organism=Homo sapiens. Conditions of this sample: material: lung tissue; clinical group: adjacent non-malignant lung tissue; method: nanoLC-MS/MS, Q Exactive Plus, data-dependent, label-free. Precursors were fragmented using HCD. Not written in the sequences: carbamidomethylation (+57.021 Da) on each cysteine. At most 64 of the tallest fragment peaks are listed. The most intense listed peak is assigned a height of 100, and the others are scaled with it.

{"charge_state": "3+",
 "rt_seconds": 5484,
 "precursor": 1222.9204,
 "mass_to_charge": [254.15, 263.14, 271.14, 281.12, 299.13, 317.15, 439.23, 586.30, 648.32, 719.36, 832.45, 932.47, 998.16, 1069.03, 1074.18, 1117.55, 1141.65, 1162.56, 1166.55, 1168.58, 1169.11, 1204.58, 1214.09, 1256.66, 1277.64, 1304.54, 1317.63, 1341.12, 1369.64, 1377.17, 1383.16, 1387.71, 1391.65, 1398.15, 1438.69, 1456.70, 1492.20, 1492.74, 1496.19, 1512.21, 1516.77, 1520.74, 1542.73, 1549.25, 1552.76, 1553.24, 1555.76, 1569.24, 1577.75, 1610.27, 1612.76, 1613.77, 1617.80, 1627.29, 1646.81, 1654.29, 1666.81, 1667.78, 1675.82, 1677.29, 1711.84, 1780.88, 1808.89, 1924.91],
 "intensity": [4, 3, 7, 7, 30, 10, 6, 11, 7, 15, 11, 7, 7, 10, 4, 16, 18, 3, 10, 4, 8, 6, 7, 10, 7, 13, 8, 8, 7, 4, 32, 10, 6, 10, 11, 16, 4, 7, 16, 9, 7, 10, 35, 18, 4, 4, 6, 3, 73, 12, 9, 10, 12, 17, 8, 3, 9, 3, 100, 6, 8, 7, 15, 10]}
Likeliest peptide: GSTAPVGGGAFPTIVEREPWDGRDGELPVEDDIDL - 0.90
Chemical formula: C160H244N42O57 | Protein match: Protein disulfide-isomerase A6 (PDIA6, Q15084) | Protein positions: 393-427 | Residues whose order the peaks leave open: G1-A4, G9-A10, P12-D21, G22-D32, I33-L35
Explained peaks:
254.15,int PVG
271.14,int VGGG
299.13,b4-H2O
317.15,b4
439.23,int PVGGGA
1383.16,y24²⁺
1456.70,y25²⁺
1512.21,y27-NH3²⁺
1520.74,y27²⁺
1542.73,y14
1549.25,y28²⁺
1569.24,y29-NH3²⁺
1577.75,y29²⁺
1627.29,y30²⁺
1654.29,b32²⁺
1666.81,y31-H2O²⁺
1675.82,y31²⁺